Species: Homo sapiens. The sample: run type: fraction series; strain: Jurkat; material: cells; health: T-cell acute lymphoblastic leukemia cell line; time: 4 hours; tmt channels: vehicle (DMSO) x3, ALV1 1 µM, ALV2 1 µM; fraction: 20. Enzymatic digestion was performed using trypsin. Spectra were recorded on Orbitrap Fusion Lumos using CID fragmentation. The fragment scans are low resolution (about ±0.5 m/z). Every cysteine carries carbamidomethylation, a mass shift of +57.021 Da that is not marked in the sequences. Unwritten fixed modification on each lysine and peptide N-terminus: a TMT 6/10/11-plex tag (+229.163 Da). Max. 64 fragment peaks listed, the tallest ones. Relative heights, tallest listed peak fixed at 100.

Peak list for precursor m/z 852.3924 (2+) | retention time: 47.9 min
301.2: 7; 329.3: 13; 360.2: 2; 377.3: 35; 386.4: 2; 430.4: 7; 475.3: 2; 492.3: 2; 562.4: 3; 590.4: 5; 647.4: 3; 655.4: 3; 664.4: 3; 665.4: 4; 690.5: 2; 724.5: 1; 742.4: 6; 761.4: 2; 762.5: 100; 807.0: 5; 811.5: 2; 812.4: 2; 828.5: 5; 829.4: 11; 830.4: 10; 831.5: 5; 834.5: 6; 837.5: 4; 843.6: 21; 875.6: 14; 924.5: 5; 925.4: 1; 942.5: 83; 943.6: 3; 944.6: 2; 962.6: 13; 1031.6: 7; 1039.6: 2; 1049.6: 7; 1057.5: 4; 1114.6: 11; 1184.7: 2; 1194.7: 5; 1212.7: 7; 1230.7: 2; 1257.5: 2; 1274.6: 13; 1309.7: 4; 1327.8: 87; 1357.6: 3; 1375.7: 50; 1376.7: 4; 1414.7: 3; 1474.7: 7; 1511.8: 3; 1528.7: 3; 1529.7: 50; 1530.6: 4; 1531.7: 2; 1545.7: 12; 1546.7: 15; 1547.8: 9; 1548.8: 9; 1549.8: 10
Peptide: VTCGDLSSYDSDR, probability 99%
Calculated mass: 1702.7671 Da
Share of listed intensity explained: 83%
Backbone bonds with an ion: 12 of 12
Protein match: tRNA (cytidine(32)/guanosine(34)-2'-O)-methyltransferase (FTSJ1, Q9UET6)
Protein's organism: Homo sapiens
Observed mass: 1702.770 Da
Stretches of unproven order: none
Peak labels: {"y3": 377.3, "y4": 492.3, "y5": 655.4, "y6": 742.4, "y7": 829.4, "y8": 942.5, "y9": 1057.5, "y10": 1114.6, "y11": 1274.6, "y12": 1375.7, "b1": 329.3, "b2": 430.4, "b3": 590.4, "b4": 647.4, "b5": 762.5, "b6": 875.6, "b7": 962.6, "b8": 1049.6, "b9": 1212.7, "b10": 1327.8, "b11": 1414.7, "b12": 1529.7, "y3-NH3": 360.2, "y4-NH3": 475.3, "y6-H2O": 724.5, "y7-H2O": 811.5, "y7-NH3": 812.4, "y8-H2O": 924.5, "y9-H2O": 1039.6, "y11-NH3": 1257.5, "y12-H2O": 1357.6, "b8-H2O": 1031.6, "b9-H2O": 1194.7, "b10-H2O": 1309.7, "b12-H2O": 1511.8, "a1": 301.2, "a3": 562.4, "p-H2O++": 843.6, "y8 iso1": 943.6, "y12 iso1": 1376.7, "b12 iso1": 1530.6}